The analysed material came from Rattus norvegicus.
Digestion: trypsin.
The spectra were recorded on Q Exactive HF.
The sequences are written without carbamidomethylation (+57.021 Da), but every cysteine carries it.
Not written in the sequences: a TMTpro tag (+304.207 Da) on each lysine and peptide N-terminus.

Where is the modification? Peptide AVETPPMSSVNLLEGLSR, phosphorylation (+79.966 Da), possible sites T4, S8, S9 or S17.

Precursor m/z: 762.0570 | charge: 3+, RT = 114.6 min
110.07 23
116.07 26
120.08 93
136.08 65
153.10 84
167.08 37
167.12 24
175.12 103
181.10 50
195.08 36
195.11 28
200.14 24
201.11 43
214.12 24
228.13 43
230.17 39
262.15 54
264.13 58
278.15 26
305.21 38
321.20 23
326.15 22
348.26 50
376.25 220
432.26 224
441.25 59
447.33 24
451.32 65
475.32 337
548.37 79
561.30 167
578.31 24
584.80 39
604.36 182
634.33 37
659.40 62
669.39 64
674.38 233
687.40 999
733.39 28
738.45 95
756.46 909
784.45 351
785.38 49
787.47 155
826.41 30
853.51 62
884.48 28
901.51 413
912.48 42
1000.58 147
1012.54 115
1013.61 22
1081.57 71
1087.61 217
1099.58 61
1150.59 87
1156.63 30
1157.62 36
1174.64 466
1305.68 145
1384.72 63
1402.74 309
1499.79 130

Localization to T4 is in line with y11 at 1174.64, y12 at 1305.68 and y13 at 1402.74; localization to S8 is not. Ion(s) y10 at 1087.61, y11 at 1174.64 and y13 at 1402.74: match for T4, no match for S9. Evidence: y8 at 901.51, y11 at 1174.64 and y13 at 1402.74. Fits T4. Does not fit S17. T4 bears the modification, and the peptide is AVET(ph)PPMSSVNLLEGLSR.

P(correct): 0.99
Fragment matches: 175.12 y1 | 262.15 y2 | 432.26 y4 | 561.30 y5 | 674.38 y6 | 787.47 y7 | 901.51 y8 | 1000.58 y9 | 1087.61 y10 | 1174.64 y11 | 1305.68 y12 | 1402.74 y13 | 1499.79 y14 | 376.25 b1 | 475.32 b2 | 604.36 b3 | 785.38 b4 | 884.48 y8-NH3 | 1156.63 y11-H2O | 1157.62 y11-NH3 | 1384.72 y13-H2O | 687.40 b4-H3PO4 | 784.45 b5-H3PO4 | 1012.54 b7-H3PO4 | 1099.58 b8-H3PO4 | 348.26 a1 | 447.33 a2 | 167.12 internal-PP-CO | 195.11 internal-PP | 200.14 internal-NL-CO | 214.12 internal-VN | 228.13 internal-NL | 326.15 internal-PPM | 305.21 cleaved tag